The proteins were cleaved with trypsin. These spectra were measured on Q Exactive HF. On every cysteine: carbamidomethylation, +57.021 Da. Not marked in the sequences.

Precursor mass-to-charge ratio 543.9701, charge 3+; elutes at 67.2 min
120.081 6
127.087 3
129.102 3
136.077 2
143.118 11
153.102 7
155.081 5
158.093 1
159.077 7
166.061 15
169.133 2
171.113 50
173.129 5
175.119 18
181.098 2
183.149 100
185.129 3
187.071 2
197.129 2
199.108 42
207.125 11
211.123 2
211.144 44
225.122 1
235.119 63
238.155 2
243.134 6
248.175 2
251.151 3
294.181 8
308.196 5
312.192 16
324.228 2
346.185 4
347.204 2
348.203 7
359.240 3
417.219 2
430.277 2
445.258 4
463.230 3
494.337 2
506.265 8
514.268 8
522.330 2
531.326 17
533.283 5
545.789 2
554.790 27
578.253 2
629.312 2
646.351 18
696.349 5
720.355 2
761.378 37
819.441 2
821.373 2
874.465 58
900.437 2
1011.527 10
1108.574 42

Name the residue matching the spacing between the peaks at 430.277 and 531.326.
The interval measures 101.049 and matches threonine (T), residue mass 101.048.

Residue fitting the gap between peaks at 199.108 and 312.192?
Observed difference: 113.084. Matching residue: leucine or isoleucine (L/I). Residue mass: 113.084.

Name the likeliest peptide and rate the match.
TPLPIPHLDDTAAIR
ID confidence: very strong, 99%
Other contenders: none

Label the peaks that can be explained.
y1 at 175.119, y3 at 359.240, y4 at 430.277, y5 at 531.326, y6 at 646.351, y7 at 761.378, y8 at 874.465, y9 at 1011.527, y9²⁺ at 506.265, y10 at 1108.574, y10²⁺ at 554.790, b2 at 199.108, b3 at 312.192, b5 at 522.330, y1-NH3 at 158.093, y10-H2O²⁺ at 545.789, b2-H2O at 181.098, b3-H2O at 294.181, a2 at 171.113, a5 at 494.337, internal PL-CO at 183.149, internal AI at 185.129, internal PH-CO at 207.125, internal PL at 211.144, internal PH at 235.119, internal HL at 251.151, internal PLP at 308.196, internal LPI at 324.228, internal IPH at 348.203, internal PIPH at 445.258, internal PHLD at 463.230, internal PHLDD at 578.253
Likely also present: DAGFYWATR [z=2] - b2 at 187.071, y3 at 347.204, y4 at 533.283, y5 at 696.349, y7 at 900.437